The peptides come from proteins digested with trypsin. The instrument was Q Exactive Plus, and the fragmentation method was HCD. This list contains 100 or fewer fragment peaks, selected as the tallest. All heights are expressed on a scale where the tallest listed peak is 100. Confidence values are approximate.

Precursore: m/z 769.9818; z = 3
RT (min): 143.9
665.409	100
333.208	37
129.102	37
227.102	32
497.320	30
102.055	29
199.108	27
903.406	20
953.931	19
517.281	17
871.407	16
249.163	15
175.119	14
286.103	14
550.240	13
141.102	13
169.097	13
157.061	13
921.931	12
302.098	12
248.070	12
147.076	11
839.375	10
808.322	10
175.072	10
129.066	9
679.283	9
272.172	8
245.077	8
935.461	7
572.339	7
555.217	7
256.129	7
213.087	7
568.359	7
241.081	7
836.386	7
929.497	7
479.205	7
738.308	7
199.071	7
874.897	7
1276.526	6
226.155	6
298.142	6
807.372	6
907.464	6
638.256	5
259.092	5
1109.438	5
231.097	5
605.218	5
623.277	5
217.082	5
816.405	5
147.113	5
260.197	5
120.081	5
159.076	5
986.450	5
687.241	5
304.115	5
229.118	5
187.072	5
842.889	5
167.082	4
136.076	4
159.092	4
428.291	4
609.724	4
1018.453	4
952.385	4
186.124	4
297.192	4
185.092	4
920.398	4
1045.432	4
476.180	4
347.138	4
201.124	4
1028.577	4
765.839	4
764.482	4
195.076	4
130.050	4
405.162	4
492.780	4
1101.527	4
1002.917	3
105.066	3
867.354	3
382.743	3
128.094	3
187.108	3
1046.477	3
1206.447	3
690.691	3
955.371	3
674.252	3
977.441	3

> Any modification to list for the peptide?
Yes, it bears phosphorylation on S11, oxidation on M14 and carbamidomethylation on C19.

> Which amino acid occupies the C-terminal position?
Arginine [R].

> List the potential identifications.
SSETGAFRVPS[Phospho]PGM[Oxidation]EEAGC[Carbamidomethyl]SR
Confidence in the match: very strong, 99%

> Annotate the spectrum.
175.119 [y1], 479.205 [y4], 550.240 [y5], 679.283 [y6], 808.322 [y7], 955.371 [y8], 1109.438 [y10], 555.217 [y10 2+], 687.241 [y12 2+], 952.385 [y17 2+], 1002.917 [y18 2+], 175.072 [b2], 304.115 [b3], 405.162 [b4], 836.386 [b8], 935.461 [b9], 231.097 [y4-H2O 2+], 1045.432 [y10-CH4SO], 638.256 [y12-H3PO4 2+], 765.839 [y14-H3PO4 2+], 839.375 [y15-H3PO4 2+], 874.897 [y16-H3PO4 2+], 903.406 [y17-H3PO4 2+], 920.398 [y17-CH4SO 2+], 953.931 [y18-H3PO4 2+], 1018.453 [y19-H3PO4 2+], 157.061 [b2-H2O], 286.103 [b3-H2O], 1101.527 [b11-H3PO4], 147.076 [a2], 907.464 [a9], 102.055 [imm(E)], 120.081 [imm(F)]

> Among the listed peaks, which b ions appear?
b2, b3, b4, b8 and b9.

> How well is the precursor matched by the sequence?
The calculated value is m/z 769.9838, and the resulting error is -2.7 ppm.

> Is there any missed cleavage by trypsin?
Missed cleavages: 1; C-terminal to R8.

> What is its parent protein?
BRCA1-A complex subunit RAP80 (UIMC1, Q96RL1), residues 643 to 663.